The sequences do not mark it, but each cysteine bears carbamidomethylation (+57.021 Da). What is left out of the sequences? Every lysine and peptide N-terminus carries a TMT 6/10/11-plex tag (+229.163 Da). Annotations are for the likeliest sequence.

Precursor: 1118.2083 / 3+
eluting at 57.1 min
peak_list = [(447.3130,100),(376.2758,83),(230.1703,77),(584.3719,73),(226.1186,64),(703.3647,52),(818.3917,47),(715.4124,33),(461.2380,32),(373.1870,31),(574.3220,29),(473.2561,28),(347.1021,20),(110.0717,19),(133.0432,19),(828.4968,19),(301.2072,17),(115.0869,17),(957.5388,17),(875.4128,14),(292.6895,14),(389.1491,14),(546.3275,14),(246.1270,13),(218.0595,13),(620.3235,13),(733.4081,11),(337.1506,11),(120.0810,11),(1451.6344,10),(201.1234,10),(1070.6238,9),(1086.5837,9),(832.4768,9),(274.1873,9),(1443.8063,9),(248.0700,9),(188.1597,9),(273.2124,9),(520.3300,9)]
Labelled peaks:
110.07,H immonium
120.08,F immonium
133.04,C(cam) immonium
218.06,int. CG
226.12,int. PQ
230.17,cleaved tag
248.07,int. SC
273.21,a1
292.69,y3++
301.21,b1
347.10,int. CGE
373.19,int. PQF
376.28,y1
389.15,int. CID
447.31,y2
461.24,b2
546.33,a3
574.32,b3
584.37,y3
703.36,b4
715.41,y4
818.39,b5
828.50,y5
875.41,b6
957.54,y6
1070.62,y7
1451.63,b11
Peptide: ACIEN(deam)GTSCIDICGEPQFLELMHAK, 0.99
Modifications: deamidation on N5
Mass error: +0.5 ppm
Share of listed intensity explained: 84%
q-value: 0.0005
Source protein: Saccharopine dehydrogenase-like oxidoreductase (Sccpdh, Q8R127)
Protein positions: 112-136
Taxon: Mus musculus
Neutral mass: 3351.603 Da

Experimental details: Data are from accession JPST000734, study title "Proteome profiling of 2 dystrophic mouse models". Sample organism: Mus musculus. Sample details: strain: C57BL/6 background; material: tibialis anterior muscle; health: mixed: healthy and Duchenne muscular dystrophy models; time: 16 weeks of age; multiplexed genotypes: wild type, mdx, mdx52 (3 mice each); fraction: IEF fraction 24. Digest: trypsin. MS instrument: Q Exactive | fragmentation: HCD.